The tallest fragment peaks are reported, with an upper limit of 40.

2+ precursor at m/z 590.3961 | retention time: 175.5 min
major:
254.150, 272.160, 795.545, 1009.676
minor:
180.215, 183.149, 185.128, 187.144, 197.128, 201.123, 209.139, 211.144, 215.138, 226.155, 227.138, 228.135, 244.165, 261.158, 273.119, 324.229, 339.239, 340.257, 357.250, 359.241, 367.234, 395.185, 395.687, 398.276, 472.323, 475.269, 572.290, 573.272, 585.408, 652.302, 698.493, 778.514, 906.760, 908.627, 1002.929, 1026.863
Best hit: AVTIPLLILAR - 0.99
Monoisotopic mass: 1178.7751 Da; Bonds covered: 7 of 10; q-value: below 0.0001; Residues the ladder does not order: A1-V2, L9-R11
Matched peaks:
183.15,int(IP-CO)
185.13,int(LA)
187.14,int(TI-CO)
197.13,int(TI-H2O)
201.12,int(VT)
211.14,int(IP)
215.14,int(TI)
244.17,a(3)
254.15,b(3)-H2O
272.16,b(3)
324.23,int(IPL)
340.26,int(LLI)
359.24,y(3)
367.23,b(4)-H2O
398.28,y(7)++
472.32,y(4)
585.41,y(5)
698.49,y(6)
778.51,y(7)-NH3
795.55,y(7)
908.63,y(8)
1009.68,y(9)

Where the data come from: Taxonomy: Chlorobaculum tepidum TLS. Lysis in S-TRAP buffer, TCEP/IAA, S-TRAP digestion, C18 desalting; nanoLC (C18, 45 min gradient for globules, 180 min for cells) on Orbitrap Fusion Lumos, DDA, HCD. Digestion enzyme: trypsin. The technique used to fragment the peptides was HCD.